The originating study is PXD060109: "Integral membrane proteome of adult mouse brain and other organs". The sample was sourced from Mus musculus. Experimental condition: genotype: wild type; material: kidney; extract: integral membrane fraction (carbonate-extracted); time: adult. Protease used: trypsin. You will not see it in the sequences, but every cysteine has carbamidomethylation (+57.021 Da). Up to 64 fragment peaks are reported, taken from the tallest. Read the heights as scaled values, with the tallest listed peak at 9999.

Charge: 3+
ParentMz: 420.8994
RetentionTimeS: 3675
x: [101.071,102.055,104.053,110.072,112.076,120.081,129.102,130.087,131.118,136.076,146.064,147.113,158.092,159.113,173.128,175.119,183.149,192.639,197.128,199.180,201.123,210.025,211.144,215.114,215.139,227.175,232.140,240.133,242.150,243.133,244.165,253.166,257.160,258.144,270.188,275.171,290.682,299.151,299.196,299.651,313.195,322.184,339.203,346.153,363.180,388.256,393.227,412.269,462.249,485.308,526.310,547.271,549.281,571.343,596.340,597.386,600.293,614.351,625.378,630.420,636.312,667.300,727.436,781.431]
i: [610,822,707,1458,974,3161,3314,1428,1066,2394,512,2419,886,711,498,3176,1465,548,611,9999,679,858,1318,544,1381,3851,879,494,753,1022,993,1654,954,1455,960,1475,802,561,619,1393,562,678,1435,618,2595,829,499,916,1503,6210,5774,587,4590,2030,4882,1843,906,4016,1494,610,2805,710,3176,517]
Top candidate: GRVVNVSSVMGR, high, 99%
Mods: none
Chemical formula: C51H93N19O16S
Theoretical neutral mass: 1259.6768 Da
Neutral mass: 1259.676 Da
Annotation: y1 175.119; y2 232.140; y3 363.180; y4 462.249; y5 549.281; y6 636.312; b3 313.195; b4 412.269; b5 526.310; b6 625.378; y1-17 158.092; y2-17 215.114; y3-17 346.153; b8-18 781.431; a6 597.386; imm M 104.053
Probable co-eluting peptide: LLEPLQK, 2+, precursor 420.76. Ions: y1 147.113; b2 227.175; y2 275.171; y3 388.256; y4 485.308; y5 614.351; y6 727.436